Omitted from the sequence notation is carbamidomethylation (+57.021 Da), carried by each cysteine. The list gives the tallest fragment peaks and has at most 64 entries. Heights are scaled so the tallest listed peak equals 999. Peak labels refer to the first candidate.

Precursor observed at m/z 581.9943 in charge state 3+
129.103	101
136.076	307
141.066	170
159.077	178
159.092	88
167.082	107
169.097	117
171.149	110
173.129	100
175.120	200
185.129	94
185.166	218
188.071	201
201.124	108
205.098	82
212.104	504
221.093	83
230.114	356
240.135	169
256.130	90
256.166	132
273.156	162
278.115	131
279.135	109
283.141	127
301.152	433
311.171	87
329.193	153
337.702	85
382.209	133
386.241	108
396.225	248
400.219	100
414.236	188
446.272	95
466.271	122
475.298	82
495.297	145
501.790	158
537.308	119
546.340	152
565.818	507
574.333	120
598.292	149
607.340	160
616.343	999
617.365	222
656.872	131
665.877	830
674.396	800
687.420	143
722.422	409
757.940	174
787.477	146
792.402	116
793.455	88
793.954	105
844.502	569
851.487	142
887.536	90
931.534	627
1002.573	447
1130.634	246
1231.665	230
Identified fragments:
b2-18: 141.07
b2: 159.08
VT-28 internal: 173.13
y1: 175.12
AL internal: 185.13
VT internal: 201.12
b3-18: 212.10
b3: 230.11
AAL internal: 256.17
a4: 273.16
b4-18: 283.14
b4: 301.15
y7^2: 337.70
a5: 386.24
b5-18: 396.23
b5: 414.24
y10^2: 466.27
y4: 475.30
b6-18: 495.30
y11^2: 501.79
y12^2: 537.31
y5: 546.34
y13^2: 565.82
y14-18^2: 607.34
y14^2: 616.34
y15-18^2: 656.87
y15^2: 665.88
y7: 674.40
y16^2: 722.42
y17^2: 757.94
y8: 787.48
y18^2: 793.46
y18^2 13C: 793.95
y9: 844.50
y10: 931.53
y11: 1002.57
y13: 1130.63
Plausible peptides: {"GTAALVTGAASGLGAATAKR": 0.99}
Formula: C73H130N24O25 | Error: -1.6 ppm | Bonds covered: 15 of 19 | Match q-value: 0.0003 | Measured neutral mass: 1742.961 Da

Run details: Proteins were proteolysed with trypsin. Spectra from Q Exactive, fragmentation method HCD.